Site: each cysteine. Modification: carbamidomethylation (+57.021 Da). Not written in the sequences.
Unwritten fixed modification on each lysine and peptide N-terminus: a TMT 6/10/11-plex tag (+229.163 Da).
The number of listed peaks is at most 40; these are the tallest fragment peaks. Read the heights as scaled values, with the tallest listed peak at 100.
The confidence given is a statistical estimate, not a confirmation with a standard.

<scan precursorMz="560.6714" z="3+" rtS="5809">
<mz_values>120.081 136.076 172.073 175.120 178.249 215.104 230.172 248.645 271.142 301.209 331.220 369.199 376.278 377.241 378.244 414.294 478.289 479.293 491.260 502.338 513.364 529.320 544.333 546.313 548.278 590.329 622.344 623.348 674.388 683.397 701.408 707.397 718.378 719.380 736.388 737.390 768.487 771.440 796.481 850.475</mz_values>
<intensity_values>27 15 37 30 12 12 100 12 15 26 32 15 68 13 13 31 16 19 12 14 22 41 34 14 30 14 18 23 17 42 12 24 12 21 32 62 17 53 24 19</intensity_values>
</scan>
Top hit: TPTPGILPGDTLIR
ID confidence: 99%
Monoisotopic mass: 1678.9821 Da | Precursor mass error: +6.1 ppm | Share of listed intensity explained: 35% | Cleavages seen: 8 of 13 | From protein: Flagellin (Dhaf_4167, B8FTT3) | Residues: 146-159
Assignments: 175.120 (y1) | 230.172 (tag ion) | 331.220 (b1) | 502.338 (y4) | 529.320 (b3) | 674.388 (y6) | 683.397 (b5) | 768.487 (a6) | 771.440 (y7) | 796.481 (b6)

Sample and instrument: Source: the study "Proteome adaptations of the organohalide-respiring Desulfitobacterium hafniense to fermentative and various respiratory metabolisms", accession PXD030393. In terms of species, the sample is from Desulfitobacterium hafniense DCB-2. Recorded for this sample: strain: DCB-2; material: cells; extract: OFF-Gel peptide fraction; fraction: 07. Protease used: trypsin. Instrument: Orbitrap Fusion Lumos; fragmentation: HCD.